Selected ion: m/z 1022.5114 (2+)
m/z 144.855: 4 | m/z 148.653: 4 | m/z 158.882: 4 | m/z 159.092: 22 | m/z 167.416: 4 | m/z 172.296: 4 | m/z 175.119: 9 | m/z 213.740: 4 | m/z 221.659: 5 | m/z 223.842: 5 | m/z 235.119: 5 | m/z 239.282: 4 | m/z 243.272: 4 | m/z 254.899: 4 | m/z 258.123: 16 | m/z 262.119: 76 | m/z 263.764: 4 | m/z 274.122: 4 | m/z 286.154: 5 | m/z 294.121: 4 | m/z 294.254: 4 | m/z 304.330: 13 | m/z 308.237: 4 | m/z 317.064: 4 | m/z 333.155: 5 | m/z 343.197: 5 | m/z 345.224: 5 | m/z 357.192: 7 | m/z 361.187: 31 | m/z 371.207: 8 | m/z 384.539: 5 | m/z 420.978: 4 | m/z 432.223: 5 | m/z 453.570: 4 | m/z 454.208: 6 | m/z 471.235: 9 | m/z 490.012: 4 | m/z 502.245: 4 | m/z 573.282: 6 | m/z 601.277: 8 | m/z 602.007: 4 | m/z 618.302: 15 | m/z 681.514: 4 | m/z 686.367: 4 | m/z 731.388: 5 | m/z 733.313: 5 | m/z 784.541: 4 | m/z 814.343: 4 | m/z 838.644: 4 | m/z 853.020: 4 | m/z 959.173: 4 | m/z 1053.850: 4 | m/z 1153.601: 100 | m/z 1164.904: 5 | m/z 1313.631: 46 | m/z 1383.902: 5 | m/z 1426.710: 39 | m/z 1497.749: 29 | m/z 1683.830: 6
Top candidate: FNVWALC(cam)PTGYYLNGLR 99%
Elemental formula: C96H138N24O24S; Monoisotopic mass: 2043.0037 Da; Intensity explained: 71%; Precursor neutral mass: 2043.008 Da
Interpreted peaks:
159.092 imm W
175.119 y1
258.123 int. WA
262.119 b2
274.122 int. LC(cam)
286.154 int. VW
345.224 y3
357.192 int. VWA
361.187 b3
371.207 int. WAL
471.235 int. NVWA
601.277 b5-NH3
618.302 b5
731.388 b6
1153.601 y10
1313.631 y11
1426.710 y12
1497.749 y13
1683.830 y14

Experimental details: Proteins were cut into peptides with trypsin. Run on Q Exactive.